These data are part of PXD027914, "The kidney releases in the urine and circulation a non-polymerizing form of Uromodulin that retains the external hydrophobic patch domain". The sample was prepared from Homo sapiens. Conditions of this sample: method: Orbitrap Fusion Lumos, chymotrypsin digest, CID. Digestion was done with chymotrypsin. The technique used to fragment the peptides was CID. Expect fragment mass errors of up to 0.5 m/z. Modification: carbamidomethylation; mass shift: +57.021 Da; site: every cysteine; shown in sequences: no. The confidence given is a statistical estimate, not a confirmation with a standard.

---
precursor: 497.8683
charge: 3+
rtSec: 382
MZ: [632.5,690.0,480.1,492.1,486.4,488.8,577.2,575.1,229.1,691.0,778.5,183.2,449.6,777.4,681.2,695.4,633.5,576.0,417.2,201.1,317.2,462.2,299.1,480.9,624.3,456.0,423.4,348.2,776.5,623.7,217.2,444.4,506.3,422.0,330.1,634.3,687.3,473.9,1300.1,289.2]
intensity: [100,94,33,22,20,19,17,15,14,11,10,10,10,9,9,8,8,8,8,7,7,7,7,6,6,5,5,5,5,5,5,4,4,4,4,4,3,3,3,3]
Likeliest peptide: IDNCRQQCTCH [near certain, 99%]
Intensity explained: 61% | Bond coverage: 5 of 10 | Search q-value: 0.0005 | Taxon: Homo sapiens | Cleavage: one end was not made by the enzyme | Order not shown by the fragments: C4-R5, C8-H11
What each peak is:
* 577.2 = y4
* 289.2 = y4(2+)
* 575.1 = y8(2+)
* 632.5 = y9(2+)
* 422.0 = y9(3+)
* 690.0 = y10(2+)
* 229.1 = b2
* 330.1 = b5(2+)
* 687.3 = y5-18
* 486.4 = y7-18(2+)
* 201.1 = a2
* 449.6 = b7-18(2+) or b7-17(2+)
* 681.2 = y10-17(2+) or y10-18(2+)
* 492.1 = precursor-18(3+)